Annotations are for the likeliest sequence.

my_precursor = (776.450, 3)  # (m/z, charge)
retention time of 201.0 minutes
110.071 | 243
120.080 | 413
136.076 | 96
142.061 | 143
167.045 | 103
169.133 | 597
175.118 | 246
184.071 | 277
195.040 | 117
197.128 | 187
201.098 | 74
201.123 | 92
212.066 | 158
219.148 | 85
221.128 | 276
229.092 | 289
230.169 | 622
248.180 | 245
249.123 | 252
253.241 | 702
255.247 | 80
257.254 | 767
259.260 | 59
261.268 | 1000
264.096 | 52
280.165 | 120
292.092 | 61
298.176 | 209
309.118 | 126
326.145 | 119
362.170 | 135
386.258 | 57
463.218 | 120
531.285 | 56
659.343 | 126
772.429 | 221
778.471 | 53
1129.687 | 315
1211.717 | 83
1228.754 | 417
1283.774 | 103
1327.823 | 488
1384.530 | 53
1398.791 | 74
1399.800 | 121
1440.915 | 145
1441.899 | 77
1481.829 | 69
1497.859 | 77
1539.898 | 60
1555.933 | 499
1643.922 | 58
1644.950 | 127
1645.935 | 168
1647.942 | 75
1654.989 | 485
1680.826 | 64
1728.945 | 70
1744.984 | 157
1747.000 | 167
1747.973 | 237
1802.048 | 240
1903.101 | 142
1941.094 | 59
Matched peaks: 175.118 is y(1) +R | 531.285 is y(4) +NIE | 659.343 is y(5) +Q | 772.429 is y(6) +L | 1129.687 is y(7) +K[TMT6plex] | 1228.754 is y(8) +V | 1327.823 is y(9) +V | 1440.915 is y(10) +I | 1654.989 is y(12) +VD | 1802.048 is y(13) +F | 1903.101 is y(14) +T | 229.092 is b(2) +NN | 326.145 is b(3) +P | 1555.933 is b(12) | 778.471 is b(12)++ | 1211.717 is y(8)-NH3 | 212.066 is b(2)-NH3 | 309.118 is b(3)-NH3 | 201.098 is a(2) | 280.165 is int PVT-H2O | 298.176 is int PVT | 362.170 is int FVD | 463.218 is int TFVD | 120.080 is immonium F | 230.169 is whole tag
First choice: NNPVTFVDIVVK[TMT6plex]LQNIER (confident, 99%)
Modified residues: a TMT 6/10/11-plex tag on K12; Formula: C102[13C]4H176N27[15N]O30; Calculated mass: 2326.3212 Da; Bond coverage: 13 of 17; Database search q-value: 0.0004; Observed mass: 2326.328 Da; Order taken from the database: V7-D8, N15-E17

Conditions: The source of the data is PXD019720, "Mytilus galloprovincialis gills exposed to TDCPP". The specimen is from Mytilus galloprovincialis. The sample: run type: fraction series; material: gills; mixed conditions: control, solvent control (acetone) and TDCPP 10 µg/L at 7 and 28 days; extract: high pH reversed-phase peptide fraction; fraction: fraction 8. Enzymatic digestion was performed using trypsin. Tandem mass spectra were obtained on LTQ Orbitrap Elite.